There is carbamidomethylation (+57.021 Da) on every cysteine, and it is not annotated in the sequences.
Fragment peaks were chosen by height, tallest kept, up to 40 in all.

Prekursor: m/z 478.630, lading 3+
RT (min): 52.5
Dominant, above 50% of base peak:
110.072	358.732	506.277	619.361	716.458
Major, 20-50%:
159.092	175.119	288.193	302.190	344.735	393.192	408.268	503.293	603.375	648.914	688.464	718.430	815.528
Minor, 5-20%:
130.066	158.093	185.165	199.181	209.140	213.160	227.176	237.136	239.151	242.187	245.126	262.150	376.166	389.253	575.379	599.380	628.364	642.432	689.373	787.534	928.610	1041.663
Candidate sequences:
- HVRPLIVLLMSR - high
Mods: none
Molecular formula: C65H116N20O14S
Calculated mass: 1432.8701 Da
Share of listed intensity explained: 78%
Taxon: Gibberella zeae
Precursor neutral mass: 1432.868 Da
Matched peaks: {"imm(H)": 110.072, "y(1)-NH3": 158.093, "y(1)": 175.119, "internal IV-CO": 185.165, "internal LI-CO": 199.181, "a(2)": 209.140, "internal IV": 213.160, "internal LI": 227.176, "b(2)": 237.136, "y(2)-NH3": 245.126, "y(2)": 262.150, "b(5)^2": 302.190, "b(6)^2": 358.732, "y(3)-NH3": 376.166, "y(3)": 393.192, "b(7)^2": 408.268, "y(4)": 506.277, "a(5)": 575.379, "y(10)^2": 599.380, "b(5)": 603.375, "y(5)": 619.361, "y(11)^2": 648.914, "a(6)": 688.464, "b(6)": 716.458, "y(6)": 718.430, "a(7)": 787.534, "b(7)": 815.528, "b(8)": 928.610}

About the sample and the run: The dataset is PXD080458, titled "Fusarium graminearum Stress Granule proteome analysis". The analysed material came from Fusarium graminearum. Sample conditions: extract: stress granule-enriched fraction. Enzyme used for proteolysis: trypsin. Spectra were acquired on Q Exactive.